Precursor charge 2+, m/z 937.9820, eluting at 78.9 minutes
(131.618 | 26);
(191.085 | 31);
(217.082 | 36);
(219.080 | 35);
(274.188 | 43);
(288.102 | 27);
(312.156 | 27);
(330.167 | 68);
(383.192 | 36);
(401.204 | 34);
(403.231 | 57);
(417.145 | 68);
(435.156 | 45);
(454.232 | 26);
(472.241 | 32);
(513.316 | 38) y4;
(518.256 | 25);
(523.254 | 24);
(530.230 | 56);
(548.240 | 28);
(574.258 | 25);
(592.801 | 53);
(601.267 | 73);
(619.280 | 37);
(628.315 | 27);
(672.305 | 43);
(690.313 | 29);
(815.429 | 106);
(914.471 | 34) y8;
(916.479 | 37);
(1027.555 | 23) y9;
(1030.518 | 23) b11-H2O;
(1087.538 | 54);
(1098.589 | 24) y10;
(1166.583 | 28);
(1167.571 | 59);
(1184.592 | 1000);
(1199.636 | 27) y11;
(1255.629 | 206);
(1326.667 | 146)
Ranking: {"LFEASGATALSNEAPIQR": "90%"}
Molecular formula: C81H131N23O28
Calculated monoisotopic mass: 1873.9534 Da
Error: -2.1 ppm
Matched intensity: 6%
Bonds covered: 5 of 17
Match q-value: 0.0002
Looks chimeric with: SMSELAAPGNTPSLDEVR, 2+, precursor 937.45. Ions: 219.080 -> b2, 274.188 -> y2, 403.231 -> y3, 435.156 -> b4, 518.256 -> y4, 548.240 -> b5, 619.280 -> b6, 690.313 -> b7, 815.429 -> y7, 916.479 -> y8, 1087.538 -> y10, 1184.592 -> y11, 1255.629 -> y12, 1326.667 -> y13

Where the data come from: Species sampled: Mycobacterium tuberculosis H37Rv. Protein digestion was performed with trypsin. The peptides were measured on Orbitrap Eclipse.